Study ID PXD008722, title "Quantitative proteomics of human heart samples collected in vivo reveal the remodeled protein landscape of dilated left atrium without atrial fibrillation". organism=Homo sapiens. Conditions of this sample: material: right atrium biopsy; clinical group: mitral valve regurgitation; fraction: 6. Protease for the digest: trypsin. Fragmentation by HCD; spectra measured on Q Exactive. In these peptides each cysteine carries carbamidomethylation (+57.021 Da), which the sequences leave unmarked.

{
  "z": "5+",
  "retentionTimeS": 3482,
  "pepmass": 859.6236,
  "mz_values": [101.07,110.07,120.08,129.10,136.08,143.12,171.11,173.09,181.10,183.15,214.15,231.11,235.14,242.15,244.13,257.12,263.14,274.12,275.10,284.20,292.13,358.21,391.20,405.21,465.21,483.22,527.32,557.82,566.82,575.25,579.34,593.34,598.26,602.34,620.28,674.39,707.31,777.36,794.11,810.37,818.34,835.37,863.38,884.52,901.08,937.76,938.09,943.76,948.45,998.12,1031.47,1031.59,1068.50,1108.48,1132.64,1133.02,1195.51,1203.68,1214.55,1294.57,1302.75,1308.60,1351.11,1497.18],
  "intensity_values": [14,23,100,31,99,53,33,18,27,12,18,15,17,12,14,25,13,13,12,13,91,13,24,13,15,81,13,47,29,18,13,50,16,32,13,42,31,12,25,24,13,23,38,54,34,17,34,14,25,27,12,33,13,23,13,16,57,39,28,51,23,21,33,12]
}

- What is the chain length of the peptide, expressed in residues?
  It contains 36 residues.

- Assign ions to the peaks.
  - 257.12: y2 +HT
- 483.22: y4 +PE
- 620.28: y5 +H
- 707.31: y6 +S
- 835.37: y7 +Q
- 948.45: y8 +L
- 1108.48: y9 +C
- 1195.51: y10 +S
- 598.26: y10++
- 1308.60: y11 +L
- 1068.50: y18++
- 1133.02: y19++ +E
- 1214.55: y20++ +Y
- 1294.57: y21++ +C
- 863.38: y21+++
- 1351.11: y22++ +I
- 901.08: y22+++
- 943.76: y23+++ +Q
- 998.12: y24+++ +Y
- 171.11: b2 +GL
- 284.20: b3 +L
- 527.32: b5 +DK
- 674.39: b6 +F
- 884.52: b8 +PL
- 1031.59: b9 +F
- 1132.64: b10 +T
- 566.82: b10++
- 1203.68: b11 +A
- 602.34: b11++
- 1302.75: b12 +V
- 465.21: y4-H2O
- 818.34: y7-NH3
- 557.82: b10-H2O++
- 593.34: b11-H2O++
- 143.12: a2
- 173.09: internal-TA
- 214.15: internal-QI-CO
- 235.14: internal-VY-CO
- 242.15: internal-QI
- 244.13: internal-DK
- 263.14: internal-VY
- 274.12: internal-IC
- 292.13: internal-YQ
- 358.21: internal-FPL
- 391.20: internal-DKF
- 405.21: internal-YQI
- 101.07: Q immonium
- 110.07: H immonium
- 120.08: F immonium
- 136.08: Y immonium

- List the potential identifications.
    GLLDKFPLFTAVYQICYESRPVQEMLSCLQSHPEHT | 99%